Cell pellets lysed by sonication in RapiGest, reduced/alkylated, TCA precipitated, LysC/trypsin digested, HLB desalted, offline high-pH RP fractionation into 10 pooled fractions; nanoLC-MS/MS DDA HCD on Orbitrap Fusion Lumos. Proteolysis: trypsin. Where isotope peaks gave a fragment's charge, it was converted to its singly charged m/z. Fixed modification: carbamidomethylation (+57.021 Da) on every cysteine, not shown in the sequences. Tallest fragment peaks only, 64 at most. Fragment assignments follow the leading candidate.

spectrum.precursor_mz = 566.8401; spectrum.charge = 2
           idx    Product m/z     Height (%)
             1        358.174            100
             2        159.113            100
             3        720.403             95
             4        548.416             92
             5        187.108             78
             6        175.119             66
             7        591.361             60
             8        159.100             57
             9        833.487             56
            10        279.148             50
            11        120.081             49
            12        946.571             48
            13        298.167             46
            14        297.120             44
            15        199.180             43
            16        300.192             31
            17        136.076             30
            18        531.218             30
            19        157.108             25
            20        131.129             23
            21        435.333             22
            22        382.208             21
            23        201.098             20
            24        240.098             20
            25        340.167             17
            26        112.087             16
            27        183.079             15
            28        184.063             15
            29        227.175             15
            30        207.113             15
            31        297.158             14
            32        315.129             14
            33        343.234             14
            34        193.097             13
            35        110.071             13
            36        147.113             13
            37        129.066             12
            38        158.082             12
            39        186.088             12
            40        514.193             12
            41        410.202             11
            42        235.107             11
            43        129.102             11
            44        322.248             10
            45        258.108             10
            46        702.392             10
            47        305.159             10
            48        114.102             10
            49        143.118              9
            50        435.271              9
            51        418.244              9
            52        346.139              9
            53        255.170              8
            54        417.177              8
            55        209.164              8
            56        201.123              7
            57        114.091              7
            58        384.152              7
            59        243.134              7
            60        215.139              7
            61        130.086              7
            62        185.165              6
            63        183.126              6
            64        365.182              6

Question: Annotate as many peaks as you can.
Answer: 112.087 = imm. R-NH3; 120.081 = imm. F; 157.108 = y1-H2O; 159.113 = a2; 175.119 = y1; 187.108 = b2; 300.192 = b3; 305.159 = y2-NH3; 418.244 = y3-NH3; 435.271 = y3; 591.361 = y5; 702.392 = y6-H2O; 720.403 = y6; 833.487 = y7; 946.571 = y8

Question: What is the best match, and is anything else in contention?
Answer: SVLIEGVLFR
Probability correct: 0.99